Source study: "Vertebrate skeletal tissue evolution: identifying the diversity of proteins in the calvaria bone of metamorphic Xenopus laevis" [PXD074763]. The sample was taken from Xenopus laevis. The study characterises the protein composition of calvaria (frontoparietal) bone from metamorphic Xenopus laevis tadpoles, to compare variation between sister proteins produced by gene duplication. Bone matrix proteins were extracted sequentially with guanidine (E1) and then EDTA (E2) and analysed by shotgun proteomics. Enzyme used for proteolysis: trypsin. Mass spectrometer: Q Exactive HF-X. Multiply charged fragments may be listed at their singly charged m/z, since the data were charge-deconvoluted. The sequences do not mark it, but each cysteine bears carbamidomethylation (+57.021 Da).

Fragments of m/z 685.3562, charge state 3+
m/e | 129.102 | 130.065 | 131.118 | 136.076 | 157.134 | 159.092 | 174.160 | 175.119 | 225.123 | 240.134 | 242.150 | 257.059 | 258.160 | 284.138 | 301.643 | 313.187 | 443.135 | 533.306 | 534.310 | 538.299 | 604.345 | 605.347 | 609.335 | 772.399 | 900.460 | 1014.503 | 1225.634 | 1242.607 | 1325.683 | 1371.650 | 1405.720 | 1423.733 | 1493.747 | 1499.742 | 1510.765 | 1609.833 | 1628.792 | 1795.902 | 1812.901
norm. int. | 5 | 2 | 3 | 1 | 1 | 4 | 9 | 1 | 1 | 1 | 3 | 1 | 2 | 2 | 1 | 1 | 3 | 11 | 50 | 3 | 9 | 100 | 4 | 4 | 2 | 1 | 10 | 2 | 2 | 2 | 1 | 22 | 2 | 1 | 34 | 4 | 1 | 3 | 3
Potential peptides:
#1 IQAIEKEDLNQYASLYR	highly likely
Modified residues: none
Calculated monoisotopic mass: 2053.0480 Da
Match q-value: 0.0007
Order not fixed by the main ion series: I1-Q2, D8-L9, S14-Y16
Peak assignments: 772.399 y6, 609.335 y5, 242.150 b2, 1795.902 y15-NH3, 1812.901 y15, 538.299 y4, 900.460 y7, 1242.607 y10, 1371.650 y11, 136.076 immonium Y, 313.187 b3, 1014.503 y8, 1499.742 y12, 1628.792 y13, 225.123 b2-NH3, 175.119 y1